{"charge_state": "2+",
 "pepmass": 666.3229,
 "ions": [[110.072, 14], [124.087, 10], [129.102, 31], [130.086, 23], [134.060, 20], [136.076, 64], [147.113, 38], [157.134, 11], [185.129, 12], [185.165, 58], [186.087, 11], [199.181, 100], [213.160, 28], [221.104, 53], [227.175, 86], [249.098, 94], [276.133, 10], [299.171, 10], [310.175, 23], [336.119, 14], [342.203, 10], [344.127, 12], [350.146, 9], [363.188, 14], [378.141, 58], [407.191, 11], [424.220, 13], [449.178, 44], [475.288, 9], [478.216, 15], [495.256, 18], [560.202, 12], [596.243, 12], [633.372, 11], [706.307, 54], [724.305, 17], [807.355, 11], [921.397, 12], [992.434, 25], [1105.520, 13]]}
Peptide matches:
  [Gln->pyro-Glu]-QHEAFQIANYK	very strong, 99%
Mods: cyclisation to pyroglutamate on the N-terminus | Error: +0.5 ppm | Share of listed intensity explained: 53% | Cleavages seen: 9 of 10 | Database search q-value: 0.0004 | Order taken from the database: Q1-H2
Assignments: 110.072 = Imm-H; 129.102 = y1-H2O; 130.086 = y1-NH3; 136.076 = Imm-Y; 147.113 = y1; 157.134 = IA-CO internal; 185.129 = IA internal; 186.087 = AN internal; 221.104 = a2; 249.098 = b2; 276.133 = FQ internal; 299.171 = IAN internal; 310.175 = y2; 350.146 = a3; 378.141 = b3; 407.191 = y3-NH3; 424.220 = y3; 449.178 = b4; 495.256 = y4; 596.243 = b5; 724.305 = b6

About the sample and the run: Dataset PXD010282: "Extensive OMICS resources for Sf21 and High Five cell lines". The study covers Spodoptera frugiperda and Trichoplusia ni. Experimental condition: strain: Sf21; material: cells; extract: tryptic peptides, high pH reversed-phase prefractionated; method: MaxQuant Andromeda peak list, HCD FTMS. Protease used: trypsin. The software merged each recognised isotope cluster into one peak at charge 1.